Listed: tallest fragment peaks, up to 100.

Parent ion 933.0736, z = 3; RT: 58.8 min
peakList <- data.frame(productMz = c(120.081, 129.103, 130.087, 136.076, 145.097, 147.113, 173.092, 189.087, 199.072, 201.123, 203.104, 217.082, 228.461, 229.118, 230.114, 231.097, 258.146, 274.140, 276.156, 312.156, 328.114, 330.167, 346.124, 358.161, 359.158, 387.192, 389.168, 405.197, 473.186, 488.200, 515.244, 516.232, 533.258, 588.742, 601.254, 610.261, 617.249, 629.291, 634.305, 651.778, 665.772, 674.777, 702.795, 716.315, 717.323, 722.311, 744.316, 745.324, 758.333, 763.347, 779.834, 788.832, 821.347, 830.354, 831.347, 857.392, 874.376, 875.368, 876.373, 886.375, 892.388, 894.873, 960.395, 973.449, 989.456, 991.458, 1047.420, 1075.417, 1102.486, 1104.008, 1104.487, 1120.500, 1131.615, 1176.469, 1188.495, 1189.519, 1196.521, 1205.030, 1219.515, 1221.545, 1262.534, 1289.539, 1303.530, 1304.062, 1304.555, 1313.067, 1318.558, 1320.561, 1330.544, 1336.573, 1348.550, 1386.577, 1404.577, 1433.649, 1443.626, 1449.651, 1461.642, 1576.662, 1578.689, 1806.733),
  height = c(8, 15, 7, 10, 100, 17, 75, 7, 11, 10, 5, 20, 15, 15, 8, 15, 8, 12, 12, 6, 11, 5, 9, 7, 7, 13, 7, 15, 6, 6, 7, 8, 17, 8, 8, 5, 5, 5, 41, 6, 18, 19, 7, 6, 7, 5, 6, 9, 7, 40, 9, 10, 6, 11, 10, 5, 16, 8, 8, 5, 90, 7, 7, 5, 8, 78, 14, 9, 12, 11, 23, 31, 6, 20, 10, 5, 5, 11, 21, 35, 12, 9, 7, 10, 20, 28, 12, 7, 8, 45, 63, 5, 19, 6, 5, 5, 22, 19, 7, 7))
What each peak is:
y1 +K	147.11
y2 +E	276.16
y3 +E	405.20
y3²⁺	203.10
y4 +Q	533.26
y5 +T	634.31
y6 +E	763.35
y7 +E	892.39
y8 +V	991.46
y9 +E	1120.50
y10 +T	1221.55
y11 +D	1336.57
y12 +I	1449.65
y13 +E	1578.69
y18²⁺	1104.01
y20²⁺ +SD	1205.03
y21²⁺ +D	1262.53
y22²⁺ +T	1313.07
b2 +TA	173.09
b3 +T	274.14
b4 +D	389.17
b8	876.37
b9 +I	989.46
b10 +D	1104.49
b11 +D	1219.52
b11²⁺	610.26
b12 +E	1348.55
b12²⁺	674.78
b13 +I	1461.64
b14 +D	1576.66
b14²⁺	788.83
b16 +TE	1806.73
y1-H2O	129.10
y1-NH3	130.09
y2-H2O	258.15
y3-H2O	387.19
y4-H2O	515.24
y4-NH3	516.23
y7-H2O	874.38
y7-NH3	875.37
y8-H2O	973.45
y9-H2O	1102.49
y11-H2O	1318.56
y20-NH3²⁺	1196.52
y22-H2O²⁺	1304.06
y22-NH3²⁺	1304.56
b11-H2O²⁺	601.25
b12-H2O	1330.54
b12-H2O²⁺	665.77
b13-H2O	1443.63
b13-H2O²⁺	722.31
b14-H2O²⁺	779.83
b15-H2O²⁺	830.35
b16-H2O²⁺	894.87
b21-NH3²⁺	1188.50
a2	145.10
a12	1320.56
a13	1433.65
int TD-CO	189.09
int TD-H2O	199.07
int ID-CO	201.12
int TD	217.08
int ID	229.12
int TQ	230.11
int TE	231.10
int IDT-H2O	312.16
int DTE-H2O	328.11
int IDT	330.17
int DTE	346.12
int DEI	358.16
int ETQ	359.16
int IDDE	473.19
int EETQ	488.20
First choice: TATDSDERIDDEIDTEVEETQEEK (confident)
Theoretical neutral mass: 2796.1945 Da; Precursor mass error: +1.6 ppm; Cleavages seen: 20 of 23; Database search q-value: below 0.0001; Organism: Homo sapiens

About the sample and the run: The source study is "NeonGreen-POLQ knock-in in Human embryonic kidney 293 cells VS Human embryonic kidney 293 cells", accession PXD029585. The biological material was derived from Homo sapiens. Conditions of this sample: strain: HEK-293T; material: nuclear extract; extract: mNeonGreen-Trap immunoprecipitation. The protein sample was treated with trypsin for digestion. The instrument in this experiment was Orbitrap Exploris 480; ions were fragmented by HCD.